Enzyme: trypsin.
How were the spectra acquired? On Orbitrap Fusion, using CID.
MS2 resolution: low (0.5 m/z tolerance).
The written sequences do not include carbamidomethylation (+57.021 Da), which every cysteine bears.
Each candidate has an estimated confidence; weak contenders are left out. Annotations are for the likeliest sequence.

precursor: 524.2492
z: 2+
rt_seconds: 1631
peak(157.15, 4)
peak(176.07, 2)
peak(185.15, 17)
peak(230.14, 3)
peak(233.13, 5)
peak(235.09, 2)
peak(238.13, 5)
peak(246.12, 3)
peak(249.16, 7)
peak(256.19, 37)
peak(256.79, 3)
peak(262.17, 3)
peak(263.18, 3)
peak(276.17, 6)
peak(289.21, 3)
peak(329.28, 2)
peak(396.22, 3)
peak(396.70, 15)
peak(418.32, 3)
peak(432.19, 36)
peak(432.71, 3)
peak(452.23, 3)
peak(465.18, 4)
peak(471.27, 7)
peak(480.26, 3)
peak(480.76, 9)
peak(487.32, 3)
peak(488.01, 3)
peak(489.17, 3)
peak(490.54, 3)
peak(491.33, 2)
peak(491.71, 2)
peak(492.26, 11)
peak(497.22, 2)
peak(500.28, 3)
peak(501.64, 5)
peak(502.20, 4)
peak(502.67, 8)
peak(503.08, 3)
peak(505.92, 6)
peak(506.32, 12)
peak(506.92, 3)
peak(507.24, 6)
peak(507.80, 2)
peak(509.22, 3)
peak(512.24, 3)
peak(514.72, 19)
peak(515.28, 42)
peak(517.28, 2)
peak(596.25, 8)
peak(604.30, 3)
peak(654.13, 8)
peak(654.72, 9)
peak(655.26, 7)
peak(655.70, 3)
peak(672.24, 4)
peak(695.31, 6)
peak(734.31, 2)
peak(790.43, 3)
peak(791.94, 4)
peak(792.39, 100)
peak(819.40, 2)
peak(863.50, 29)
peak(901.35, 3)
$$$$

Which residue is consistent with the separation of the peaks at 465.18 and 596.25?
The spacing of 131.07 matches methionine (M), whose residue mass is 131.04.

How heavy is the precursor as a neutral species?
Using (m/z − 1.00728) × 2, the mass is 1046.484 Da.

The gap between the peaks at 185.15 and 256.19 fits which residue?
Peak-to-peak difference 71.04; matches alanine (A), residue mass 71.04.

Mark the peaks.
y7 at 792.39 | precursor-H2O 2+ at 515.28 | b3 at 256.19 | y8 2+ at 432.19 | y8 at 863.50 | b2 at 185.15 | y7 2+ at 396.70 | y9 2+ at 480.76 | y5 at 596.25 | y6 at 695.31 | b3-H2O at 238.13 | y4 at 465.18 | a2 at 157.15 | b9 at 901.35 | b5 at 452.23

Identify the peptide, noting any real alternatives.
SPAPVMCTGK (prob. 0.99)

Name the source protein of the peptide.
phenylalanine--tRNA ligase (AB1Y20_021798, A0AB34JN91), residues 390 to 399; it is shared, with other genes numbering 1.